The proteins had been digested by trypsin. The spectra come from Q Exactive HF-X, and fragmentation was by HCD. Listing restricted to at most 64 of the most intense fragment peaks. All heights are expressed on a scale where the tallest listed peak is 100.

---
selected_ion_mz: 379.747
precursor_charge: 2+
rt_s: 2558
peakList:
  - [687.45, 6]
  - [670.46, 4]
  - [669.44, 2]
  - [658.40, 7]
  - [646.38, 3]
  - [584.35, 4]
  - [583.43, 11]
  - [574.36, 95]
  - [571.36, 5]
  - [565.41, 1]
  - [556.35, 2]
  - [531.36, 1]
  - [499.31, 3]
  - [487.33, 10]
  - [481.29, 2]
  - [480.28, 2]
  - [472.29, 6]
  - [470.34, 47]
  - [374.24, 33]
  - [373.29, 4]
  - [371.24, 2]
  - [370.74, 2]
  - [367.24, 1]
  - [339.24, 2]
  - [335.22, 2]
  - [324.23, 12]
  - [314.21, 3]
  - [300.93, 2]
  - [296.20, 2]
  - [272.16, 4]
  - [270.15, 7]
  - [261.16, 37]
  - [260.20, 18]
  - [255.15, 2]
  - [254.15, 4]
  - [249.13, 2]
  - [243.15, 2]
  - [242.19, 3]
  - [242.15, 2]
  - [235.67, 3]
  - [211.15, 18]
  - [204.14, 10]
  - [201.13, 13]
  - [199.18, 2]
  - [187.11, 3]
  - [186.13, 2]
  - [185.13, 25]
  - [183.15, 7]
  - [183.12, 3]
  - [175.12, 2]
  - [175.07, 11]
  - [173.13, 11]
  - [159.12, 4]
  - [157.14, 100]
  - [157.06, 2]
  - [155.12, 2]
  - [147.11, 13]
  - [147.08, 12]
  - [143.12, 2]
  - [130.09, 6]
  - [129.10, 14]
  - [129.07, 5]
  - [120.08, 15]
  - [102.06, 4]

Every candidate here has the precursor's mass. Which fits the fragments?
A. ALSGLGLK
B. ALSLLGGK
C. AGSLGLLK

Answer: B, ALSLLGGK.

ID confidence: 99%
Assignments:
  129.10 y1-H2O
  130.09 y1-NH3
  147.11 y1
  157.14 a2
  173.13 LS-CO internal
  183.12 LS-H2O internal
  185.13 b2
  186.13 y2-H2O
  187.11 y2-NH3
  201.13 LS internal
  204.14 y2
  243.15 y3-H2O
  254.15 b3-H2O
  261.16 y3
  272.16 b3
  296.20 LSL-H2O internal
  314.21 LSL internal
  335.22 y7-H2O++
  370.74 parent-H2O++
  374.24 y4
  487.33 y5
  556.35 y6-H2O
  574.36 y6
  669.44 y7-H2O
  687.45 y7